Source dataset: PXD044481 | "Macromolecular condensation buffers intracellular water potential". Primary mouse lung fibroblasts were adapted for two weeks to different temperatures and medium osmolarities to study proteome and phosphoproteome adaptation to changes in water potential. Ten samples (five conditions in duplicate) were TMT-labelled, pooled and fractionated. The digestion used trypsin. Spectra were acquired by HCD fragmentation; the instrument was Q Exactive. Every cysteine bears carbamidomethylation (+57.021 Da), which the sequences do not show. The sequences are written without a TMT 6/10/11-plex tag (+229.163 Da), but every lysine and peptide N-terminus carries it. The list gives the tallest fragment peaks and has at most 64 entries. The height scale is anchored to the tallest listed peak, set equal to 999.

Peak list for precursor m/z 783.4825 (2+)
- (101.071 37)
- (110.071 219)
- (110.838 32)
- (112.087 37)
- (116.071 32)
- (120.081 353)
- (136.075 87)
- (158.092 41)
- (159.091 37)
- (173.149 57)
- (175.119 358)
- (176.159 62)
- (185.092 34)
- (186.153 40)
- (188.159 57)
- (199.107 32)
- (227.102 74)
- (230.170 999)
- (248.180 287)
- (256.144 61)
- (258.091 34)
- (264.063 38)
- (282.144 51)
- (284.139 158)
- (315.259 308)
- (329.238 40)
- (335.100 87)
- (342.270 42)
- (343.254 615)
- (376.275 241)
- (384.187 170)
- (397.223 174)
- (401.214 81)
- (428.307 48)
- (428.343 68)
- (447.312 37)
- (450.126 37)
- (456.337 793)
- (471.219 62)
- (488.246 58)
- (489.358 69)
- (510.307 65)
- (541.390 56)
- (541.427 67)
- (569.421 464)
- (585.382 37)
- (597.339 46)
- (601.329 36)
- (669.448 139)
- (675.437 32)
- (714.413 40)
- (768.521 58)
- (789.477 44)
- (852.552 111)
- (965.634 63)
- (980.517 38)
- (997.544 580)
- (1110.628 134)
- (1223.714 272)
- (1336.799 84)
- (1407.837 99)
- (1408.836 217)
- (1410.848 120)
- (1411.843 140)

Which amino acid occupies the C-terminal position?
R (arginine).

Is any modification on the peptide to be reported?
No.

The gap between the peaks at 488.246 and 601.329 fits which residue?
The observed gap, 113.083, agrees with the residue mass of leucine or isoleucine (L/I), 113.084.

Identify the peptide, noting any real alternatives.
1. ILIPWLLSPER: almost certain, 99%

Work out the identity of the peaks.
230.170 = whole tag, 456.337 = b2, 343.254 = b1, 997.544 = y8, 569.421 = b3, 175.119 = y1, 315.259 = a1, 1223.714 = y10, 397.223 = int IPW, 384.187 = y3-NH3, 284.139 = int PW, 1110.628 = y9, 852.552 = b5, 401.214 = y3, 227.102 = int PE, 428.343 = a2, 541.427 = a3, 510.307 = int LIPW, 965.634 = b6, 471.219 = y4-NH3, 256.144 = int PW-CO, 488.246 = y4, 597.339 = int PWLLS, 158.092 = y1-NH3, 714.413 = y6, 980.517 = y8-NH3, 112.087 = R-NH3 immonium, 159.091 = W immonium, 601.329 = y5, 185.092 = int SP, 199.107 = int PE-CO

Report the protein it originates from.
Atlastin-1 (Atl1, Q8BH66), residues 299 to 309.

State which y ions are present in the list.
y1, y3, y4, y5, y6, y8, y9 and y10.